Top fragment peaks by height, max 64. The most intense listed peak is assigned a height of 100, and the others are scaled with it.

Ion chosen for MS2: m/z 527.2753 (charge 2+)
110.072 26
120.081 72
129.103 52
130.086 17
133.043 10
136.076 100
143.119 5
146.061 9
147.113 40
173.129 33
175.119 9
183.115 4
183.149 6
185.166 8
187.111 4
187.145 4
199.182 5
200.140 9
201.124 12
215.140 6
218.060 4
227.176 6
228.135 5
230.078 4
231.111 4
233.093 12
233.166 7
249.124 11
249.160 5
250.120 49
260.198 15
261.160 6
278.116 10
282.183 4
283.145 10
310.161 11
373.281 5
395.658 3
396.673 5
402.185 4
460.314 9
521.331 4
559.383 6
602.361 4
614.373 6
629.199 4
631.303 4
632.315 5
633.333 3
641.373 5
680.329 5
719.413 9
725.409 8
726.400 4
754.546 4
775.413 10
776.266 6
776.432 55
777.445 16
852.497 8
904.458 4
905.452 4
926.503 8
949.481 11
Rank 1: NYGC[+57.0215]VSLLK
Est. probability: 99%
Lower-ranked matches: none found
Mods: carbamidomethylation on C4
Theoretical neutral mass: 1052.5325 Da
Matched intensity: 47%
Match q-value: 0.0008
Measured neutral mass: 1052.536 Da
Peak labels:
110.072 26 ?
120.081 72 ?
129.103 52 y1-H2O
130.086 17 y1-NH3
133.043 10 immonium C(cam)
136.076 100 immonium Y
143.119 5 ?
146.061 9 ?
147.113 40 y1
173.129 33 ?
175.119 9 ?
183.115 4 ?
183.149 6 ?
185.166 8 ?
187.111 4 ?
187.145 4 ?
199.182 5 ?
200.140 9 ?
201.124 12 ?
215.140 6 ?
218.060 4 ?
227.176 6 ?
228.135 5 ?
230.078 4 ?
231.111 4 ?
233.093 12 ?
233.166 7 ?
249.124 11 ?
249.160 5 ?
250.120 49 a2
260.198 15 y2
261.160 6 ?
278.116 10 b2
282.183 4 ?
283.145 10 ?
310.161 11 ?
373.281 5 y3
395.658 3 ?
396.673 5 ?
402.185 4 ?
460.314 9 y4
521.331 4 ?
559.383 6 y5
602.361 4 ?
614.373 6 ?
629.199 4 ?
631.303 4 ?
632.315 5 ?
633.333 3 ?
641.373 5 ?
680.329 5 ?
719.413 9 y6
725.409 8 ?
726.400 4 ?
754.546 4 ?
775.413 10 ?
776.266 6 ?
776.432 55 y7
777.445 16 ?
852.497 8 ?
904.458 4 ?
905.452 4 ?
926.503 8 ?
949.481 11 ?

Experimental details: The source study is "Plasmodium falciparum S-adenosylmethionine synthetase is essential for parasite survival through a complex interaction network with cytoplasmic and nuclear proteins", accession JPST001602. Sample conditions: organism: Plasmodium falciparum; strain: NF54; extract: streptavidin pull-down of biotinylated proteins; method: nanoLC-MS/MS Orbitrap Exploris 480 DDA positive mode. Proteolysis was carried out with trypsin. Tandem mass spectra were obtained by HCD.